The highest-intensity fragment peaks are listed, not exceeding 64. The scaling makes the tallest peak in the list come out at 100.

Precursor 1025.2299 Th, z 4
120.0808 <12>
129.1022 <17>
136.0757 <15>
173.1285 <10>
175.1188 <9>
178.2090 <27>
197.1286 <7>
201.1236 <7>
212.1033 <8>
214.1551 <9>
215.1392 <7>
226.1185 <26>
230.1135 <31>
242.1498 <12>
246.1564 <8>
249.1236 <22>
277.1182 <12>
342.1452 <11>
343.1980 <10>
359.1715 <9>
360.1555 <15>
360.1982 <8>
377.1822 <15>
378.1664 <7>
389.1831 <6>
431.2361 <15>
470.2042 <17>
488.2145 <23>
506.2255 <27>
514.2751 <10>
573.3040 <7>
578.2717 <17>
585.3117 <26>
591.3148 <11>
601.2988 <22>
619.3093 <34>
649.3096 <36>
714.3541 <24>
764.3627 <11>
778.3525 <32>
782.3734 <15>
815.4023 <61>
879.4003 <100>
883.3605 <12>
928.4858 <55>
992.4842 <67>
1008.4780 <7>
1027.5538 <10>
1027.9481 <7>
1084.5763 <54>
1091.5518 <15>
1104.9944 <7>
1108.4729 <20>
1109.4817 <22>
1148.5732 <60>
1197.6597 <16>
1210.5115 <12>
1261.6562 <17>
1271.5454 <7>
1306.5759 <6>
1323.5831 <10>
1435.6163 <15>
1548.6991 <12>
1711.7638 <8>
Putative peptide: no confident match

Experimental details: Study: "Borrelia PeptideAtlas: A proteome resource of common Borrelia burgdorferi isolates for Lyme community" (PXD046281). This sample is of Borreliella burgdorferi origin. Sample conditions: run type: fraction series; strain: B31-5A4; extract: total proteome, high pH reversed-phase fractionation; fraction: fraction 8.